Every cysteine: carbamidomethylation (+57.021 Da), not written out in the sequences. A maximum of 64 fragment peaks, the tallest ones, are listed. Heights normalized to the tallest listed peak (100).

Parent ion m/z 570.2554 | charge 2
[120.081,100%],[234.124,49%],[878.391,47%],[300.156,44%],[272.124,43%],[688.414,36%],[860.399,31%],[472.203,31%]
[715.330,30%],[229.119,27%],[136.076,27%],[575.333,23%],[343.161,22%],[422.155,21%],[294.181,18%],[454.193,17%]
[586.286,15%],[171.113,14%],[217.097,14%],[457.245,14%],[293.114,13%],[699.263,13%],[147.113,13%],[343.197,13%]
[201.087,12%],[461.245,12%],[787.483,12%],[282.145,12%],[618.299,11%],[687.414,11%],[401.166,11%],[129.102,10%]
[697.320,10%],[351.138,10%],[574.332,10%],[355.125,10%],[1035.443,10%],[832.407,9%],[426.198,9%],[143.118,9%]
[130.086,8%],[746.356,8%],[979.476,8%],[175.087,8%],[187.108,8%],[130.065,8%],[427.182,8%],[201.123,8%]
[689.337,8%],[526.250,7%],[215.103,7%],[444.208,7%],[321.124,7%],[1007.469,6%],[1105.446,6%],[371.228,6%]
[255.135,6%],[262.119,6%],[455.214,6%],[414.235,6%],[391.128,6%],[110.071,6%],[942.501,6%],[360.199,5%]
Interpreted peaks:
  120.08 Imm-F
  234.12 a2
  878.39 y6
  715.33 y5
  136.08 Imm-Y
  422.16 internal-YEE
  294.18 y2
  586.29 y4
  457.25 y3
  147.11 y1
  129.10 y1-H2O
  697.32 y5-H2O
  130.09 y1-NH3
  262.12 b2
Proposed sequence: NFYEEYFK (confidence 0.99)
Modified residues: none; Molecular formula: C56H70N10O16; Theoretical neutral mass: 1138.4971 Da; Error: -0.8 ppm; Matched intensity: 37%; Bonds covered: 6 of 7; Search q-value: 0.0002; Neutral mass: 1138.496 Da

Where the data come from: Proteolysis: trypsin. Instrument of acquisition: Orbitrap Exploris 480.